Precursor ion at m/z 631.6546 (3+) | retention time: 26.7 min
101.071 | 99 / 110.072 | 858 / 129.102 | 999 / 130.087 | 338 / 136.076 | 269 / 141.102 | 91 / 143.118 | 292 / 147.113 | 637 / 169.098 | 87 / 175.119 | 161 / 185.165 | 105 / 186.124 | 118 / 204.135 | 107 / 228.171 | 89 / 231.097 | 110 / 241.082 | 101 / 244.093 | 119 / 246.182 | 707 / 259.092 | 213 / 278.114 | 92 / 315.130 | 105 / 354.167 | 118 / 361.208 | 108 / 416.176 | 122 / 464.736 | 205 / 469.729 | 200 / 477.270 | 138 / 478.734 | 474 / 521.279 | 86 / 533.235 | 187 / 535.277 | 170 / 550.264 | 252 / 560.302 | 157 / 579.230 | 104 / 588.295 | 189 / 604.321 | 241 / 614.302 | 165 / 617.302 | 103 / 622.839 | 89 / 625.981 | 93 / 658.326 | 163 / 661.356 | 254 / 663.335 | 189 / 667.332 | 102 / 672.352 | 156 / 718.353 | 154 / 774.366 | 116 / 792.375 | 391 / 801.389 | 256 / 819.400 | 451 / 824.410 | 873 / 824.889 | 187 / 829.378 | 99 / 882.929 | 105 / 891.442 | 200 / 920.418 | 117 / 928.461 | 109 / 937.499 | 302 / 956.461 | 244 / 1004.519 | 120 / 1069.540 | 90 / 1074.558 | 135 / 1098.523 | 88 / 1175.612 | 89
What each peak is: y1 +K 147.113; y2 +V 246.182; y3 +D 361.208; y5 +AQ 560.302; y6 +T 661.356; y7 +Y 824.410; y8 +I 937.499; y9 +H 1074.558; y10 +T 1175.612; y12++ +PA 672.352; y16++ 882.929; b2 +KG 186.124; b5 +SYN 550.264; b7 +PA 718.353; b8 +T 819.400; b9 +H 956.461; b9++ 478.734; b10 +I 1069.540; b10++ 535.277; b12++ +YT 667.332; y1-H2O 129.102; y1-NH3 130.087; y2-H2O 228.171; b2-NH3 169.098; b5-NH3 533.235; b8-H2O 801.389; b9-H2O++ 469.729; b12-H2O++ 658.326; a9 928.461; p-NH3+++ 625.981; QD internal 244.093; YN internal 278.114; AQD internal 315.130; TAQD internal 416.176; Imm-Q 101.071; Imm-H 110.072; Imm-Y 136.076
Call: KGSYNPATHIYTAQDVK
Estimated confidence: high
Modifications: none
Molecular formula: C84H129N23O27
Calculated mass: 1891.9428 Da
Error: -0.5 ppm
Explained intensity: 70%
Source protein: Beta-hexosaminidase (HEXA, A0A5F5PPC4)
Protein positions: 224-240
Neutral mass: 1891.942 Da

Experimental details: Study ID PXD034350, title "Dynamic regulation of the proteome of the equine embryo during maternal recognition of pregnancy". The sample comes from Equus caballus. Recorded for this sample: material: embryo (conceptus). Enzyme used for proteolysis: trypsin. The peptide ions were fragmented by HCD; the mass spectrometer was Q Exactive HF.